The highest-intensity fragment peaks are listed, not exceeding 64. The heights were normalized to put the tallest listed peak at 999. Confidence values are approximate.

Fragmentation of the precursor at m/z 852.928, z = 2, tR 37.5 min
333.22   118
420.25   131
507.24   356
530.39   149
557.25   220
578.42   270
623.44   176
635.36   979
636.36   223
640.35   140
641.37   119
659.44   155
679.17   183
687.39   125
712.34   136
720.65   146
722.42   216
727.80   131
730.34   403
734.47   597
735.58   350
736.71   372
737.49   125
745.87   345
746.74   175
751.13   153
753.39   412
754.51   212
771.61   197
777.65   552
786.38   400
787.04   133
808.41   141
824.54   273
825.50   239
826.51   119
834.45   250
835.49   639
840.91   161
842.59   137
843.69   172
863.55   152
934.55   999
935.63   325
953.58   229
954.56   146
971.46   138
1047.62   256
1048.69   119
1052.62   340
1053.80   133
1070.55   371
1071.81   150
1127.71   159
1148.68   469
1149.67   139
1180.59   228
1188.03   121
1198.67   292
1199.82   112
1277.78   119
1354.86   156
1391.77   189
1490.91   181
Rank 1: TIVNETIAEVGASSKAD
ID confidence: 99%
Modifications: none
Chemical formula: C71H121N19O29
Theoretical neutral mass: 1703.8578 Da
Bond coverage: 14 of 16
Protein: Uncharacterized protein YqeY (yqeY, P54464)
Specificity: one end was not made by the enzyme
Stretches of unproven order: T1-I2, A16-D17
Fragment annotation:
y3 333.22
y4 420.25
y5 507.24
b5 557.25
y6 578.42
y7 635.36
y7 isotope 636.36
b6-H2O 640.35
y8 734.47
y8 isotope 735.58
y15++ 745.87
b15++ 751.13
b7 771.61
b8-H2O 824.54
b8 842.59
y9 863.55
y10 934.55
y10 isotope 935.63
b9-H2O 953.58
b9 971.46
y11 1047.62
y11 isotope 1048.69
b10-H2O 1052.62
b10-H2O isotope 1053.80
b10 1070.55
b11 1127.71
y12 1148.68
y12 isotope 1149.67
b12 1198.67
b12 isotope 1199.82
y13 1277.78
b14-H2O 1354.86
y14 1391.77
y15 1490.91

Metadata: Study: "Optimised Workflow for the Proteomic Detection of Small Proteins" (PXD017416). Sample from Bacillus subtilis subsp. subtilis str. 168. Sample details: strain: 168 trp+; material: cells (intracellular proteins); extract: Arg-C digest; method: LTQ Orbitrap Elite, CID. The spectra were recorded with CID fragmentation. Expect fragment mass errors of up to 0.5 m/z.